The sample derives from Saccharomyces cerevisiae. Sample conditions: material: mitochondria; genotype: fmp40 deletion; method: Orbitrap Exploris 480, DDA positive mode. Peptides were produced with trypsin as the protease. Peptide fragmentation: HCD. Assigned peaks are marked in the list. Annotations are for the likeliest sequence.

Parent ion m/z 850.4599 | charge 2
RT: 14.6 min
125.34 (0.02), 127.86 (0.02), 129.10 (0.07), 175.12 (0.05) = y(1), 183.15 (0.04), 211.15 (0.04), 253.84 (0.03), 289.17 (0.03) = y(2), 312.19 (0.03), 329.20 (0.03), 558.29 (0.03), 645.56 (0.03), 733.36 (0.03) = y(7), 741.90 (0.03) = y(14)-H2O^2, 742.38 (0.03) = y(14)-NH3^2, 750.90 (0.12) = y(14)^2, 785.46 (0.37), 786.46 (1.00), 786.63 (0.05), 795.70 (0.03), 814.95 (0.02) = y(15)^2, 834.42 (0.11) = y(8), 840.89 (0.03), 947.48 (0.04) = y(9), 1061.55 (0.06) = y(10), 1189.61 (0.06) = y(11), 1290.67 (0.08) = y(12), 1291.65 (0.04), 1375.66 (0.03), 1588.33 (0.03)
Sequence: AKPLTQNITGTANTNR
Estimated probability: 99%
Alternatives: none found
Modifications: none; Elemental formula: C70H122N24O25; Calculated monoisotopic mass: 1698.9013 Da; Precursor mass error: +2.3 ppm; Intensity explained: 26%; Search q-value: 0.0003; From protein: Large ribosomal subunit protein uL14m (MRPL38, P35996); Measured neutral mass: 1698.905 Da